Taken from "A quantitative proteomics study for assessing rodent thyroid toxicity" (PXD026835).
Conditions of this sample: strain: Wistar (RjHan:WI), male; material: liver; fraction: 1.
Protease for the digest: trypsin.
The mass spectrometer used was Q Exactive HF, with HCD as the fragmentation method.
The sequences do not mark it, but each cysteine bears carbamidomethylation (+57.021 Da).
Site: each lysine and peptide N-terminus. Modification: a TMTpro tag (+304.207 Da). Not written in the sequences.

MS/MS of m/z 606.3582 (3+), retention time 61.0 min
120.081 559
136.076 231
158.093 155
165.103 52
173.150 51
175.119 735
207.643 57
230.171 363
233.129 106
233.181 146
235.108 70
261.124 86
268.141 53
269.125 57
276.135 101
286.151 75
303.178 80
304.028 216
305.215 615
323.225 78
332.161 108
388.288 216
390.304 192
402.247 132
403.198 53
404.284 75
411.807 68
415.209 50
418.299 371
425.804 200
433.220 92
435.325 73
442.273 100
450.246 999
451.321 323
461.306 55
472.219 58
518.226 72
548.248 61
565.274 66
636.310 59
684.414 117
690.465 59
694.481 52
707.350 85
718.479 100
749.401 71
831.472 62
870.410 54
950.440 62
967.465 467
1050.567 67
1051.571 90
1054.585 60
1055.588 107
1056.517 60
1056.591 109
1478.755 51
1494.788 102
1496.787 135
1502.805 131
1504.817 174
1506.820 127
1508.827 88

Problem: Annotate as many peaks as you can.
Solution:
175.12,y1
303.18,y2
450.25,y3
565.27,y4
636.31,y5
707.35,y6
870.41,y7
967.47,y8
418.30,b1
425.80,b2^2
684.41,b7^2
158.09,y1-17
286.15,y2-17
433.22,y3-17
548.25,y4-17
950.44,y8-17
390.30,a1
233.13,int(PY-28)
235.11,int(YA)
261.12,int(PY)
276.14,int(FQ)
332.16,int(PYA)
403.20,int(PYAA)
518.23,int(PYAAD)
120.08,imm. F
136.08,imm. Y
305.22,tag ion

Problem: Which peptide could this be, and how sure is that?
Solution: LKPYAADFQR (confidence 99%)

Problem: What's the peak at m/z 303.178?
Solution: At m/z 303.178: y2, corresponding to the last 2 residues (QR), charge 1+.